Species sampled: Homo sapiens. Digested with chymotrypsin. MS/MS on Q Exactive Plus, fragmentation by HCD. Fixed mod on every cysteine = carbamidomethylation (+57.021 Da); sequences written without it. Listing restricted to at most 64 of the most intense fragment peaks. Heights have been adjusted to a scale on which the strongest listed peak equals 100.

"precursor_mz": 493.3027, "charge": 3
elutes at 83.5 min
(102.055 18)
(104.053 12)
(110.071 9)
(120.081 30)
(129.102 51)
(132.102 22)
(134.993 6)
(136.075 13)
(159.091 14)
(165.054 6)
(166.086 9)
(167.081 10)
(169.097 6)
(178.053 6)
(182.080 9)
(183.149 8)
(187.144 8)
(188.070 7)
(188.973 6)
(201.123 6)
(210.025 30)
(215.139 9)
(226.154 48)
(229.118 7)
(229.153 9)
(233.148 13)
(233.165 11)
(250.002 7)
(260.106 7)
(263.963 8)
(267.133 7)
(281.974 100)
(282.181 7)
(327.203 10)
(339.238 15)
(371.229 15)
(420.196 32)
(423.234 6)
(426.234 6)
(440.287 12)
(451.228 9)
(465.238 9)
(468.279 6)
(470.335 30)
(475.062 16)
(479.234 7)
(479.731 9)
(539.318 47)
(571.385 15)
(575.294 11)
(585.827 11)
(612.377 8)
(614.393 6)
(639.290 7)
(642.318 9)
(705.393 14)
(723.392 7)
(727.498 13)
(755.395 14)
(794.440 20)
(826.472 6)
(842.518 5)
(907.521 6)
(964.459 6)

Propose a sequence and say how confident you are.
1) KEIPAPSALTPKIL | very high, 99%

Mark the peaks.
132.102  y1
187.144  y3²⁺
470.335  y4
571.385  y5
371.229  b3
468.279  b4
539.318  b5
723.392  b7
794.440  b8
907.521  b9
705.393  b7-H2O
440.287  a4
282.181  int. IPA
327.203  int. TPK
339.238  int. PKI
102.055  Imm-E

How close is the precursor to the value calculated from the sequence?
Theoretical m/z = 493.3045, thus error = -3.6 ppm.

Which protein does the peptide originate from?
Plasma membrane calcium-transporting ATPase 3 (ATP2B3, Q16720), residues 496 to 509.

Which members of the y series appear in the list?
y1, y3, y4 and y5.